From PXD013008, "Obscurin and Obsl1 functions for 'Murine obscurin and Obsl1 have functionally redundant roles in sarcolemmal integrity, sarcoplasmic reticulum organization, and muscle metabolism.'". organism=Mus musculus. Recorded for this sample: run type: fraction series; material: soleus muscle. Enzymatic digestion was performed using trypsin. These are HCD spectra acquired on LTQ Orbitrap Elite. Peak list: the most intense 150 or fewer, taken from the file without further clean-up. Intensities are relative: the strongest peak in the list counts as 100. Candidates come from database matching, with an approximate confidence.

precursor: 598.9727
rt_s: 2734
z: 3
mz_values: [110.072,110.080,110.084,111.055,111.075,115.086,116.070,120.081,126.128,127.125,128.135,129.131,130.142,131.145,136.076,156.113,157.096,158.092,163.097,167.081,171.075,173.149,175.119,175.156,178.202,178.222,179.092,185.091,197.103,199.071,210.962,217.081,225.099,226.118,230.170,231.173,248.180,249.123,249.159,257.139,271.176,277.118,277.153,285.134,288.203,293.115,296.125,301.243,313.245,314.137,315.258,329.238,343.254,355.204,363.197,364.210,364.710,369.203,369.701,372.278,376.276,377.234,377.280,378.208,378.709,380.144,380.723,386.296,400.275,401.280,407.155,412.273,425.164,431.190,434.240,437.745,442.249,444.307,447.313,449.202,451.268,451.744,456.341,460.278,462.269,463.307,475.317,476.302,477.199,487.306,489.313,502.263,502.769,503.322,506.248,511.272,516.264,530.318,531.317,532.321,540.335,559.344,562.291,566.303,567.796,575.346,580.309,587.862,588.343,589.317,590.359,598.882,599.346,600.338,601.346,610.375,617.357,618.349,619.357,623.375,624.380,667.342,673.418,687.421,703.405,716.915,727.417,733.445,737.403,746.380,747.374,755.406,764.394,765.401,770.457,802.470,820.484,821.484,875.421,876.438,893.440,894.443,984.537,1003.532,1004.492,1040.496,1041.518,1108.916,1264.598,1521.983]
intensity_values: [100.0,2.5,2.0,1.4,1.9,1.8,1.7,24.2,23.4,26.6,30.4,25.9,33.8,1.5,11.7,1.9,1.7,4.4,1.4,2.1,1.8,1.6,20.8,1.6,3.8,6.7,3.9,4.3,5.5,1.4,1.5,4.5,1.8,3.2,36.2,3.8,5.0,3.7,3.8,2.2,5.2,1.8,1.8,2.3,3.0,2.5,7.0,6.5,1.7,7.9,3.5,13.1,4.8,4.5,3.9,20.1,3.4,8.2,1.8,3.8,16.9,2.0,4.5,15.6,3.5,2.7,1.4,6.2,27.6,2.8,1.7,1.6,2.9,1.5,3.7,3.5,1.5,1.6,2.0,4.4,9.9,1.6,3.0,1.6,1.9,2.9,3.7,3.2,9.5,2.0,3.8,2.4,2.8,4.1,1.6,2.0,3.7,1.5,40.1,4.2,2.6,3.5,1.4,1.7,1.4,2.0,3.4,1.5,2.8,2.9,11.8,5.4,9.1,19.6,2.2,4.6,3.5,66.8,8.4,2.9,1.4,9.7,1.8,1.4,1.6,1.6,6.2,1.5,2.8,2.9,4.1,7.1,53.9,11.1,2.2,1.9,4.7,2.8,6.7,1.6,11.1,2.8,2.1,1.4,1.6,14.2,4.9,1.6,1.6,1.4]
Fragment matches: y1 at 175.119; y2 at 288.203; y3 at 451.268; y4 at 580.309; y5 at 667.342; y6 at 764.394; y7 at 893.440; y8 at 1040.496; y10 at 1264.598; b1 at 329.238; b2 at 400.275; b3 at 531.317; b4 at 618.349; b5 at 755.406; b5 2+ at 378.208; b6 2+ at 451.744; b7 2+ at 516.264; y1-NH3 at 158.092; y2-NH3 at 271.176; y3-NH3 at 434.240; y6-H2O at 746.380; y6-NH3 at 747.374; y7-H2O at 875.421; b5-H2O at 737.403; b5-H2O 2+ at 369.203; a1 at 301.243; a2 at 372.278; a3 at 503.322; a5 at 727.417; int. PS-CO at 157.096; int. PS-H2O at 167.081; int. PS at 185.091; int. SH-CO at 197.103; int. SE-H2O at 199.071; int. SE at 217.081; int. SH at 225.099; int. FE-CO at 249.123; int. YI-CO at 249.159; int. HF-CO at 257.139; int. FE at 277.118; int. YI at 277.153; int. HF at 285.134; int. EY at 293.115; int. EPS-H2O at 296.125; int. EPS at 314.137; int. SEY at 380.144; int. PSEY at 477.199; imm. H at 110.072; imm. F at 120.081; imm. Y at 136.076; whole tag at 230.170; reporter at 126.128; reporter at 127.125; reporter at 128.135; reporter at 129.131; reporter at 130.142; reporter at 131.145; whole tag iso1 at 231.173; b5-H2O 2+ iso1 at 369.701; b5 2+ iso1 at 378.709; b2 iso1 at 401.280; b3 iso1 at 532.321; b4 iso1 at 619.357; y6 iso1 at 765.401; y7 iso1 at 894.443
Match: (tmt)-VAMSHFEPSEYIR
Confidence: 99%
Chemical formula: C78[13C]4H124N19[15N]O23S; Calculated mass: 1793.8973 Da; Cleavages seen: 12 of 12; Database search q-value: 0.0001; Protein match: Aconitate hydratase, mitochondrial (Aco2, Q99KI0); Taxon: Mus musculus; Neutral mass: 1793.896 Da; Order taken from the database: none